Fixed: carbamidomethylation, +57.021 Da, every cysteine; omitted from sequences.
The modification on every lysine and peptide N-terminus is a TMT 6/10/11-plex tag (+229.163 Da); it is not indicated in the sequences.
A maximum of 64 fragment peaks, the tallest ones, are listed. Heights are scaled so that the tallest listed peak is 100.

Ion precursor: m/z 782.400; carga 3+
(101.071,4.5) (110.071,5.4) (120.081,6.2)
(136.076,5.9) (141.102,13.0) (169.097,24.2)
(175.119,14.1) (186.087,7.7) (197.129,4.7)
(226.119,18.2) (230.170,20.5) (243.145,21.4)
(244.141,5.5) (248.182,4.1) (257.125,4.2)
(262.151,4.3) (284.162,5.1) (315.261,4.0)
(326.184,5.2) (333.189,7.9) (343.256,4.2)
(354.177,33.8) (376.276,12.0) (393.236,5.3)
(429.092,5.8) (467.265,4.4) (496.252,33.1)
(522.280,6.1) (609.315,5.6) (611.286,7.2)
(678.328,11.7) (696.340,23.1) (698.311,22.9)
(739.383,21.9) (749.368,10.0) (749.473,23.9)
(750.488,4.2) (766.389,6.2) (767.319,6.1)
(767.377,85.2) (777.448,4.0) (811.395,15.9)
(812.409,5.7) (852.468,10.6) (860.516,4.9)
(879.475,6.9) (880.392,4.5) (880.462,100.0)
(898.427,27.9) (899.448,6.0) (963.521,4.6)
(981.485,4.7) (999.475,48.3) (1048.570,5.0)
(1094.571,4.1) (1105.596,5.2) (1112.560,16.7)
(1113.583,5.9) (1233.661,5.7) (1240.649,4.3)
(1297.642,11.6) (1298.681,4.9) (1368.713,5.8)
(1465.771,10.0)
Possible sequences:
#1 YESSALPAGQLTSLSDYASR: 99%
Mods: only the fixed ones
Chemical formula: C99[13C]4H162N25[15N]O36
Calculated monoisotopic mass: 2344.1750 Da
Intensity explained: 73%
Cleavages seen: 15 of 19
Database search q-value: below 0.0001
Taxon: Rattus norvegicus
Residues the ladder does not order: P7-A8, G9-Q10, S15-D16
Fragment matches:
immonium Q 101.071
immonium Y 136.076
int(PA-CO) 141.102
int(PA) 169.097
y1 175.119
int(GQ) 186.087
int(PAG) 226.119
tag ion 230.170
y2-H2O 244.141
int(AGQ) 257.125
y2 262.151
y3 333.189
int(PAGQ) 354.177
b1 393.236
int(PAGQL) 467.265
y4 496.252
b2 522.280
b4-H2O 678.328
b4 696.340
y6 698.311
a5 739.383
b5-H2O 749.368
b5 767.377
y7 811.395
a6 852.468
b6 880.462
y8 898.427
y9 999.475
y10 1112.560
y12 1297.642

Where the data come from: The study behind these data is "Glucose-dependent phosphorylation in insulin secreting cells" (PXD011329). The sample analysed here came from Rattus norvegicus. The study asks how glucose stimulation changes protein phosphorylation and kinase activity over time in insulin-secreting rat beta-cells. INS-1E cells were exposed to high glucose (16.7 mM) or kept at low glucose (2.5 mM) for 5, 30 and 60 min. Samples were TMT10plex-multiplexed, so each run holds several conditions, and both phospho-enriched and non-enriched fractions were analysed. Digestion enzyme: trypsin. The data come from LTQ Orbitrap Elite.